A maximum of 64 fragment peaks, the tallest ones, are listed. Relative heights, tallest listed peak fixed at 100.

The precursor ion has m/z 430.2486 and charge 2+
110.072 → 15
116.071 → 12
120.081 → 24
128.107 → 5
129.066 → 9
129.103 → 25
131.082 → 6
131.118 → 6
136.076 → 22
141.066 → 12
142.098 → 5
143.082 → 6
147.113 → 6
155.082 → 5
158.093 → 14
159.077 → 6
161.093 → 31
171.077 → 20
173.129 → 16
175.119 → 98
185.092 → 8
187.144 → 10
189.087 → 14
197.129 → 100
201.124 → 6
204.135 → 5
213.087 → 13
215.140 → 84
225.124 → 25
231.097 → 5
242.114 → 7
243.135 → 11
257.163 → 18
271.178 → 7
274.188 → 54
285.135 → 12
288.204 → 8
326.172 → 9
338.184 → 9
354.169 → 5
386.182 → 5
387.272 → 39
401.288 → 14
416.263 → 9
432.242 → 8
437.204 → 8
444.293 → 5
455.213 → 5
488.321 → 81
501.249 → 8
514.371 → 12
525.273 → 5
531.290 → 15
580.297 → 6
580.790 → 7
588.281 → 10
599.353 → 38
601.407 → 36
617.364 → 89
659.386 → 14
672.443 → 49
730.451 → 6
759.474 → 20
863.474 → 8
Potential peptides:
* ELETIVR	high, 99%
PTMs: none
Intensity explained: 47%
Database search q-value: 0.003
Measured neutral mass: 858.483 Da
Stretches of unproven order: none
Fragment matches:
110.072 → 15 none
116.071 → 12 none
120.081 → 24 none
128.107 → 5 none
129.066 → 9 none
129.103 → 25 none
131.082 → 6 none
131.118 → 6 none
136.076 → 22 none
141.066 → 12 none
142.098 → 5 none
143.082 → 6 none
147.113 → 6 none
155.082 → 5 none
158.093 → 14 y1-NH3
159.077 → 6 none
161.093 → 31 none
171.077 → 20 none
173.129 → 16 none
175.119 → 98 y1
185.092 → 8 none
187.144 → 10 none
189.087 → 14 none
197.129 → 100 none
201.124 → 6 none
204.135 → 5 none
213.087 → 13 int ET-H2O
215.140 → 84 a2
225.124 → 25 b2-H2O
231.097 → 5 int ET
242.114 → 7 none
243.135 → 11 b2
257.163 → 18 y2-NH3
271.178 → 7 none
274.188 → 54 y2
285.135 → 12 none
288.204 → 8 none
326.172 → 9 none
338.184 → 9 none
354.169 → 5 b3-H2O
386.182 → 5 none
387.272 → 39 y3
401.288 → 14 none
416.263 → 9 none
432.242 → 8 none
437.204 → 8 none
444.293 → 5 none
455.213 → 5 b4-H2O
488.321 → 81 y4
501.249 → 8 none
514.371 → 12 none
525.273 → 5 none
531.290 → 15 none
580.297 → 6 none
580.790 → 7 none
588.281 → 10 none
599.353 → 38 y5-H2O
601.407 → 36 none
617.364 → 89 y5
659.386 → 14 none
672.443 → 49 none
730.451 → 6 y6
759.474 → 20 none
863.474 → 8 none

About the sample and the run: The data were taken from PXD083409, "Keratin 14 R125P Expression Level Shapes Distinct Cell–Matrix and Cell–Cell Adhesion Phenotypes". The sample was sourced from Homo sapiens. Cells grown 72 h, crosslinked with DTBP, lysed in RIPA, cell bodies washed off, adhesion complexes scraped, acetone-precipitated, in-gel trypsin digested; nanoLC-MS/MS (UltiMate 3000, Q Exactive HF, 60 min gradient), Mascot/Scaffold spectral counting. Recorded for this sample: material: integrin adhesion complexes from keratinocytes; time: 72 h culture; extract: DTBP-crosslinked integrin adhesion complex isolation, in-gel trypsin digestion. The sample was digested using trypsin. Data acquired on Q Exactive HF.